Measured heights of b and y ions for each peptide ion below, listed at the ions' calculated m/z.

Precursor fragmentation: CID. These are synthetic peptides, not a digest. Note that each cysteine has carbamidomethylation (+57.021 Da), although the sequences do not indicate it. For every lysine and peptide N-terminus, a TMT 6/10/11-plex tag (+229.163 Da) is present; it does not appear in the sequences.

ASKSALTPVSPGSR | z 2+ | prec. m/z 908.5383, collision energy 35
301.207:9[b1] 388.239:5[b2] 416.225:23[y4]
503.257:18[y5] 559.353:23[b7++] 602.326:5[y6]
657.413:18[b9++] 699.378:100[y7] 700.929:27[b10++]
745.497:18[b3] 749.456:14[b11++] 758.438:55[y13++]
777.966:9[b12++] 800.426:59[y8] 821.482:32[b13++]
832.529:18[b4] 913.510:5[y9] 984.547:27[y10]
1016.650:41[b6] 1071.579:50[y11] 1117.698:77[b7]
1313.819:45[b9] 1400.851:50[b10] 1428.837:14[y12]
1515.869:23[y13] 1641.958:14[b13]

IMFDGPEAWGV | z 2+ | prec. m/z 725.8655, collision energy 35
343.254:12[b1] 361.187:19[y3] 561.267:12[y5]
621.363:19[b3] 658.320:69[y6] 830.368:12[y8]
977.436:12[y9] 1019.507:12[b7] 1090.544:100[b8]
1108.477:12[y10]

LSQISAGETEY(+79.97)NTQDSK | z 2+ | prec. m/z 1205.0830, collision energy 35
343.254:5[b1] 376.276:21[y1] 430.286:16[b2]
463.308:61[y2] 558.345:24[b3] 578.335:11[y3]
671.429:44[b4] 706.393:7[y4] 758.461:26[b5]
790.838:3[y11++] 807.441:12[y5] 826.356:3[y12++]
829.498:28[b6] 869.872:5[y13++] 886.520:18[b7]
921.484:12[y6] 990.443:2[y15++] 1015.562:35[b8]
1033.959:4[y16++] 1116.610:18[b9] 1164.514:100[y7]
1245.652:18[b10] 1293.556:5[y8] 1394.604:21[y9]
1488.682:7[b11] 1523.646:4[y10] 1580.668:24[y11]
1602.725:6[b12] 1651.705:14[y12] 1703.773:5[b13]
1738.737:25[y13] 1831.831:4[b14] 1851.821:8[y14]
1946.858:39[b15]

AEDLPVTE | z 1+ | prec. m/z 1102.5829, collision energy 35
430.250:8[b2] 445.229:2[y4] 545.277:100[b3]
558.313:1[y5] 658.361:73[b4] 755.414:9[b5]
854.482:33[b6] 955.530:22[b7]

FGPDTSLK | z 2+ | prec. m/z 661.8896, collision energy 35
376.276:19[y1] 377.239:24[b1] 434.260:17[b2]
489.360:8[y2] 576.392:10[y3] 646.340:100[b4]
677.440:97[y4] 747.387:5[b5] 792.466:2[y5]
834.419:5[b6] 889.519:17[y6] 946.541:38[y7]
947.504:23[b7]

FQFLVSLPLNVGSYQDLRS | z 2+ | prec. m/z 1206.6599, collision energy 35
375.235:8[y3] 377.239:4[b1] 505.297:8[b2]
618.321:1[y5] 652.366:17[b3] 765.450:32[b4]
781.384:1[y6] 864.518:38[b5] 868.416:4[y7]
925.437:15[y8] 951.550:29[b6] 1018.544:5[y18++]
1024.506:7[y9] 1064.634:18[b7] 1138.549:7[y10]
1154.139:19[b18++] 1161.687:5[b8] 1251.633:2[y11]
1274.771:4[b9] 1348.686:100[y12] 1388.814:6[b10]
1461.770:20[y13] 1487.882:11[b11] 1544.904:2[b12]
1548.802:49[y14] 1631.936:2[b13] 1647.870:27[y15]
1760.954:11[y16] 1794.999:2[b14] 1908.023:7[y17]
1923.058:2[b15]

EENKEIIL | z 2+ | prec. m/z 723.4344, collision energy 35
359.213:5[b1] 479.810:1[y6++] 480.282:10[b4++]
488.255:7[b2] 544.803:80[b5++] 601.345:98[b6++]
602.298:45[b3] 657.887:100[b7++] 844.570:3[y5]
958.613:8[y6] 959.556:3[b4] 1087.656:5[y7]
1088.599:3[b5] 1201.683:1[b6]